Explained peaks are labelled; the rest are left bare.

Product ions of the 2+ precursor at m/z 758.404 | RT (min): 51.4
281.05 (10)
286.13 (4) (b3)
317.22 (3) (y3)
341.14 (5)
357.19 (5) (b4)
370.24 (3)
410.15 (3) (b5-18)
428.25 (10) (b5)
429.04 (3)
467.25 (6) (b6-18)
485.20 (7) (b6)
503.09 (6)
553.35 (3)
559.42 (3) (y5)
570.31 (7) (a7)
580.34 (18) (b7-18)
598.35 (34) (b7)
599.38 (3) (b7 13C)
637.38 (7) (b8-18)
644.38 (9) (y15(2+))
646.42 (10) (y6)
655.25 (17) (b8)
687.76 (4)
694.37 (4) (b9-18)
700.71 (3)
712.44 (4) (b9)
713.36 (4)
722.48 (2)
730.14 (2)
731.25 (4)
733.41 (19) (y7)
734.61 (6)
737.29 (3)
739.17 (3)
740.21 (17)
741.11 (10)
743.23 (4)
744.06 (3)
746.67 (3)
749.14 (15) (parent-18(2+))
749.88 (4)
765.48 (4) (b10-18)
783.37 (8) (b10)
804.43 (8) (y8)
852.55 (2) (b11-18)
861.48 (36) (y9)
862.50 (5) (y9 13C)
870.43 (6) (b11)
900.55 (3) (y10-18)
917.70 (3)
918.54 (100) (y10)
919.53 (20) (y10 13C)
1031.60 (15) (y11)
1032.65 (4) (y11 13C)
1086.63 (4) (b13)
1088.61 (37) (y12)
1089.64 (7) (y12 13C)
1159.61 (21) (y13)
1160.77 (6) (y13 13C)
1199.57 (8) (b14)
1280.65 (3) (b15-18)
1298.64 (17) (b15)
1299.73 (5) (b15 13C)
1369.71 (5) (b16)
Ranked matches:
1. DLGAAGLGGASSELVAK (very strong, 99%)
Formula: C64H110N18O24 | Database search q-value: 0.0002 | From protein: Phosphoribosylformylglycinamidine synthase subunit PurL (purL, A0A558GFG7) | Location: 254-270 | Order not shown by the fragments: D1-L2

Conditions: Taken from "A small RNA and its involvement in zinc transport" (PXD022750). In terms of species, the sample is from Haloferax volcanii. Conditions of this sample: strain: H66; genotype: wild type; material: cells; extract: cytosolic fraction; medium: Hv-Ca medium with uracil; time: exponential phase (OD650 0.6-0.74). For digestion, trypsin was used. Acquisition: CID on LTQ Orbitrap Velos. Fragment tolerance: 0.5 m/z.